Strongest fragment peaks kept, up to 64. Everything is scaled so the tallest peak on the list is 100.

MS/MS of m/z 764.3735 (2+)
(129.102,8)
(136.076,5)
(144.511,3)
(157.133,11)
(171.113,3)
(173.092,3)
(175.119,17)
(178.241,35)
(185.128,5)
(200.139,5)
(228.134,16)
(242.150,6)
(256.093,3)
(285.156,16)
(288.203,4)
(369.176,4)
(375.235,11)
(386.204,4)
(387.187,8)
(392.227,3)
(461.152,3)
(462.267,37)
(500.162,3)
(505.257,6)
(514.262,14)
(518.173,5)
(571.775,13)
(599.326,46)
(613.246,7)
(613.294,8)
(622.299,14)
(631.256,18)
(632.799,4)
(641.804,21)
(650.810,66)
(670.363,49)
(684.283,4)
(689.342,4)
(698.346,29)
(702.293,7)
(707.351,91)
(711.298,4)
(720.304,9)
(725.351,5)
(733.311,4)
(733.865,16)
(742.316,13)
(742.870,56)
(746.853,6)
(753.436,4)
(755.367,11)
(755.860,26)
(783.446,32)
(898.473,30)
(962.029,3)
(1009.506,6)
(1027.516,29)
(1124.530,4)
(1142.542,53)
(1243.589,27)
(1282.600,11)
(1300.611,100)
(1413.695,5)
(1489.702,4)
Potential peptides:
* [Carbamyl]-AIGTDEDLAHSSIR [likely, 75%]
What each peak is:
(129.102,8) (unassigned)
(136.076,5) (unassigned)
(144.511,3) (unassigned)
(157.133,11) (internal LA-CO)
(171.113,3) (internal IG)
(173.092,3) (unassigned)
(175.119,17) (y1)
(178.241,35) (unassigned)
(185.128,5) (internal LA)
(200.139,5) (a2)
(228.134,16) (b2)
(242.150,6) (unassigned)
(256.093,3) (unassigned)
(285.156,16) (b3)
(288.203,4) (y2)
(369.176,4) (unassigned)
(375.235,11) (y3)
(386.204,4) (b4)
(387.187,8) (internal IGTD)
(392.227,3) (y7^2+)
(461.152,3) (internal TDED)
(462.267,37) (y4)
(500.162,3) (unassigned)
(505.257,6) (y9-H2O^2+)
(514.262,14) (y9^2+)
(518.173,5) (unassigned)
(571.775,13) (y10^2+)
(599.326,46) (y5)
(613.246,7) (unassigned)
(613.294,8) (y11-H2O^2+)
(622.299,14) (y11^2+)
(631.256,18) (unassigned)
(632.799,4) (unassigned)
(641.804,21) (y12-H2O^2+)
(650.810,66) (y12^2+)
(670.363,49) (y6)
(684.283,4) (unassigned)
(689.342,4) (unassigned)
(698.346,29) (y13-H2O^2+)
(702.293,7) (unassigned)
(707.351,91) (y13^2+)
(711.298,4) (unassigned)
(720.304,9) (unassigned)
(725.351,5) (unassigned)
(733.311,4) (unassigned)
(733.865,16) (unassigned)
(742.316,13) (unassigned)
(742.870,56) (unassigned)
(746.853,6) (unassigned)
(753.436,4) (unassigned)
(755.367,11) (p-H2O^2+)
(755.860,26) (p-NH3^2+)
(783.446,32) (y7)
(898.473,30) (y8)
(962.029,3) (unassigned)
(1009.506,6) (y9-H2O)
(1027.516,29) (y9)
(1124.530,4) (y10-H2O)
(1142.542,53) (y10)
(1243.589,27) (y11)
(1282.600,11) (y12-H2O)
(1300.611,100) (y12)
(1413.695,5) (y13)
(1489.702,4) (unassigned)

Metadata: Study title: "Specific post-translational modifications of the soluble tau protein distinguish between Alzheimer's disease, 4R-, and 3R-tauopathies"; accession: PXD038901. Taxonomy: Homo sapiens. Sample details: material: post mortem brain cortex. The protease here was trypsin. Run on Orbitrap Fusion Lumos, fragmented with HCD.